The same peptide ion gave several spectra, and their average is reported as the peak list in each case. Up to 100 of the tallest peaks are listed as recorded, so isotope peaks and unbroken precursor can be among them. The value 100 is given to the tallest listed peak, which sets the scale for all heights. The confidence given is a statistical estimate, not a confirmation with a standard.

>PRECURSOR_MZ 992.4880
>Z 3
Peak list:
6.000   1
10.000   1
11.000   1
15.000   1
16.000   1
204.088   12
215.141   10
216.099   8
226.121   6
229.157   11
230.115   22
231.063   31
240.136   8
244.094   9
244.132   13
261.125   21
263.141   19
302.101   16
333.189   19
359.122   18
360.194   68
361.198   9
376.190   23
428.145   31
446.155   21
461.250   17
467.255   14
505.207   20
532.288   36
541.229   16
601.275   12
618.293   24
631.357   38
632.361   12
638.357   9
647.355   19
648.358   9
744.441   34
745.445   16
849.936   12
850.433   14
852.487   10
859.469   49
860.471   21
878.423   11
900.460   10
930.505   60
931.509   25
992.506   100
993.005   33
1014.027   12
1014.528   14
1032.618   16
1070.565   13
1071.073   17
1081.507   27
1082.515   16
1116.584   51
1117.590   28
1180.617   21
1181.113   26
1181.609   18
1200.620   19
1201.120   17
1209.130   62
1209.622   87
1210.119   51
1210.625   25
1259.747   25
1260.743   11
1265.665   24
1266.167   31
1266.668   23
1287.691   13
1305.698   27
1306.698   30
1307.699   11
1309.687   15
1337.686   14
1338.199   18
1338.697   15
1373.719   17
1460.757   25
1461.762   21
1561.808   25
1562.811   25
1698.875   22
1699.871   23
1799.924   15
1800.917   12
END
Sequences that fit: {"DDAGSLGGYLNLTHTSSGLWADIVAQGTR": 0.99}
Mods: none | Theoretical neutral mass: 2974.4421 Da | Order not shown by the fragments: G8-Y9, N11-L12, S17-L19, G27-R29
Labelled peaks: precursor³⁺ (992.506); y23²⁺ isotope (1209.622); y23²⁺ (1209.130); y9 (930.505); y23²⁺ 2nd isotope (1210.119); y10 (1116.584); y8 (859.469); y6 (631.357); y5 (532.288); y7 (744.441); b2 (231.063); b5-H2O (428.145); y24²⁺ isotope (1266.167); y10 isotope (1117.590); y22²⁺ isotope (1181.113); y14 (1460.757); y9 isotope (931.509); y15 (1561.808); y23²⁺ 3rd isotope (1210.625); y15 isotope (1562.811); y24²⁺ (1265.665); y16 isotope (1699.871); y24²⁺ 2nd isotope (1266.668); y16 (1698.875); b5 (446.155); y8 isotope (860.471); y14 isotope (1461.762); y22²⁺ (1180.617); y23-NH3²⁺ (1200.620); y3 (333.189); y26²⁺ isotope (1338.199); y22²⁺ 2nd isotope (1181.609); b4 (359.122); y23-NH3²⁺ isotope (1201.120); y4 (461.250); y13 (1373.719); y20²⁺ isotope (1071.073); b3 (302.101); y7 isotope (745.445); b6-H2O (541.229); y17 (1799.924); y26²⁺ 2nd isotope (1338.697); y26²⁺ (1337.686); y16²⁺ isotope (850.433); y19²⁺ isotope (1014.528); y20²⁺ (1070.565); y6 isotope (632.361); y16²⁺ (849.936); y19²⁺ (1014.027); y17 isotope (1800.917); y17²⁺ (900.460); internal LT (215.141); internal DAG (244.094); internal AGS (216.099)

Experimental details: The analysed material came from Escherichia coli. Fragmentation = HCD.